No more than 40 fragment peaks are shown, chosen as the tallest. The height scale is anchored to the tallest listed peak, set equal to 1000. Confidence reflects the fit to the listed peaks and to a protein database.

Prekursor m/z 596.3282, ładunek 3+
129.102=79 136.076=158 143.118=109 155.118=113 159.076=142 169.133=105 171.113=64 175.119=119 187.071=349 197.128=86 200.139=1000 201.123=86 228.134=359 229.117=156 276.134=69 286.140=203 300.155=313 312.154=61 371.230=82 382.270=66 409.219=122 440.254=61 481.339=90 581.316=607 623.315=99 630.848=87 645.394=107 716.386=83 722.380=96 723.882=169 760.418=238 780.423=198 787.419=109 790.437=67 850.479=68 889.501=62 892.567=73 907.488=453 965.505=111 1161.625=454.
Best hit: (+57.02)-GLIDAVPVDKVVDFSR, medium, 65%
Neutral mass: 1785.963 Da
Peak annotations: int. AV-28 (143.12) | int. DA-28 (159.08) | int. VP-28 (169.13) | int. AV (171.11) | y1 (175.12) | int. DA (187.07) | int. VP (197.13) | a2 (200.14) | int. ID-28 (201.12) | b2 (228.13) | int. ID (229.12) | int. DAV (286.14) | int. IDA (300.16) | int. PVD (312.15) | y3 (409.22) | y10^2 (581.32) | y5 (623.32) | y11^2 (630.85) | y6 (722.38) | y13^2 (723.88) | y14^2 (780.42) | y7 (850.48) | y8 (965.51) | y10 (1161.63)

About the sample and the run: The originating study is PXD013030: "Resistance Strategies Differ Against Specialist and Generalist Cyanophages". Sample details: organism: Synechococcus; treatment: cyanophage infection. Digestion was done with trypsin. The mass spectrometer used was Q Exactive, with HCD as the fragmentation method.